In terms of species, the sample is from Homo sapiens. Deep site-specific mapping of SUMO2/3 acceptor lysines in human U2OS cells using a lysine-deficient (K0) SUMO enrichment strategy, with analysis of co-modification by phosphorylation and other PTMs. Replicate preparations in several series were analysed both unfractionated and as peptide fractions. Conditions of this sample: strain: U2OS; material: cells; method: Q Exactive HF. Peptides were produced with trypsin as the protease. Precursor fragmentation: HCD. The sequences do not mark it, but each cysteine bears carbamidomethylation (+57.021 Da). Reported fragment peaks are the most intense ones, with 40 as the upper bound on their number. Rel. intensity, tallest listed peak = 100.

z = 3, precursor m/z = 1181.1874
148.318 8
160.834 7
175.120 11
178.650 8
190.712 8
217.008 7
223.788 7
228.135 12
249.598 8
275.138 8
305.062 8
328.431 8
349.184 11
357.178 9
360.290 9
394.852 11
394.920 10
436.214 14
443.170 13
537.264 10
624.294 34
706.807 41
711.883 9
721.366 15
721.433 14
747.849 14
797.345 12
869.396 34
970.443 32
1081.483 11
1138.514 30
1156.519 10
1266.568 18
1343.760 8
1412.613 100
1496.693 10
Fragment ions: y1 (175.120), y3 (349.184), y4 (436.214), y5 (537.264), y6 (624.294), y9 (869.396), y10 (970.443), y14 (1412.613), y14++ (706.807), b7 (797.345), b11 (1138.514), b12 (1266.568), b14++ (747.849), y11-NH3 (1081.483), internal-VQ (228.135), internal-VEQ (357.178), internal-PCGQ (443.170)
Rank 1: SEQSHVEQGGVQVEFVGDSEPCGQTGSTSTSSSR at M+1
Match probability: 0.90
Modified residues: only the fixed ones
Elemental formula: C141H222N44O61S
Calculated monoisotopic mass: 3539.5343 Da
Explained intensity: 70%
Cleavages seen: 12 of 33
Protein match: MORC family CW-type zinc finger protein 3 (MORC3, Q14149)
Residues: 598-631